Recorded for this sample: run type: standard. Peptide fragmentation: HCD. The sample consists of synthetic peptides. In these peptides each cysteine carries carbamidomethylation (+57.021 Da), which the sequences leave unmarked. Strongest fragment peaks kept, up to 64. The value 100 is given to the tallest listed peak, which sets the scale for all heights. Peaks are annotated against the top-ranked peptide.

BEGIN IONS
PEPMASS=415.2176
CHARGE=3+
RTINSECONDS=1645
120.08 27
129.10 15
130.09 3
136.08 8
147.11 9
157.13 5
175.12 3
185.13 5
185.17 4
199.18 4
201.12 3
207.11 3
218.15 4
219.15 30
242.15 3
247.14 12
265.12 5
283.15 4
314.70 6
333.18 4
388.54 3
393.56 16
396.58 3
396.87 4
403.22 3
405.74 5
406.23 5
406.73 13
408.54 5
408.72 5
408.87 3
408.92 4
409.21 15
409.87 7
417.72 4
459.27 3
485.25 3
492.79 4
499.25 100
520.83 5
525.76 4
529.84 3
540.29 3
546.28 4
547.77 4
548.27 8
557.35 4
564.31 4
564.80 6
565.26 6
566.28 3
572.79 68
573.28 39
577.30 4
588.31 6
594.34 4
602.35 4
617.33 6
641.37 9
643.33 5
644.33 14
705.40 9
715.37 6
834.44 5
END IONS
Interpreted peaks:
- 147.11: y1
- 218.15: y2
- 577.30: y5
- 705.40: y6
- 834.44: y7
- 417.72: y7 2+
- 499.25: y8 2+
- 572.79: y9 2+
- 247.14: b2
- 129.10: y1-H2O
- 130.09: y1-NH3
- 201.12: y2-NH3
- 408.72: y7-H2O 2+
- 219.15: a2
- 120.08: immonium F
- 136.08: immonium Y
Peptide call: VFYEKMEVAK
Reliability: 99%
Molecular formula: C58H90N12O16S | Mass error: -0.7 ppm | Share of listed intensity explained: 52% | Measured neutral mass: 1242.631 Da | Residues the ladder does not order: M6-V8